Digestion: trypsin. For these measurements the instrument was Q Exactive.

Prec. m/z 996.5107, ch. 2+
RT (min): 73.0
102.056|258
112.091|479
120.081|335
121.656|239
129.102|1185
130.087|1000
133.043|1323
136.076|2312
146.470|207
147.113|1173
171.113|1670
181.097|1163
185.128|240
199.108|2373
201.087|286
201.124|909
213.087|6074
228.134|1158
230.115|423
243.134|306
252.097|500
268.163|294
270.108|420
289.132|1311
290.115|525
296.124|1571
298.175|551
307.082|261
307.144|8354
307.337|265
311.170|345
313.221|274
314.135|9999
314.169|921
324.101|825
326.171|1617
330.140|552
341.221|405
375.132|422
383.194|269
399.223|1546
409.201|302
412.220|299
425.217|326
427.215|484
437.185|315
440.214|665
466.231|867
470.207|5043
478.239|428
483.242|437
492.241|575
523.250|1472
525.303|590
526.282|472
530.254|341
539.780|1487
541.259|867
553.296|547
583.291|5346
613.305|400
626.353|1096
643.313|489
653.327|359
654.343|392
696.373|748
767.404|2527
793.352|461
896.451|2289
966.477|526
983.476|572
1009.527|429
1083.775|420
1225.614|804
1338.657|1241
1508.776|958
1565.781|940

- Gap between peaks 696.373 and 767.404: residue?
  The two peaks differ by 71.031; this matches alanine (A), residue mass 71.037.

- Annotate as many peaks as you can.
  b3	314.14
y2	307.14
internal PD	213.09
y4	583.29
y3	470.21
y6	767.40
b2	199.11
imm. Y	136.08
y7	896.45
a2	171.11
internal PDL	326.17
b3-18	296.12
a4	399.22
b6-18	523.25
imm. C(cam)	133.04
y2-18	289.13
y11	1338.66
y1-18	129.10
y1	147.11
b2-18	181.10
internal IN	228.13
a7	626.35
y1-17	130.09
y13	1508.78
y14	1565.78
internal IEA	314.17
b5-18	466.23
b6	541.26
internal YC[+57.0215]	324.10
b12	1225.61
y5	696.37
internal PDLGG	440.21
b10	983.48
internal NNT	330.14
internal PDLGGI	553.30
y2-17	290.12
b4	427.22
y8	1009.53
b7	654.34
internal LYC[+57.0215]	437.19
internal IE	243.13
b4-18	409.20
internal EA	201.09
internal PDLG	383.19
imm. E	102.06
internal AI	185.13

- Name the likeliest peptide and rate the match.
  TPDLGGINNTIEAILYC[+57.0215]K
Probability: 99%

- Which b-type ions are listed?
  b2, b3, b4, b6, b7, b10 and b12.

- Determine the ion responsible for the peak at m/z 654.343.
  That peak, m/z 654.343, is b7: the first 7 residues (TPDLGGI), charge 1+.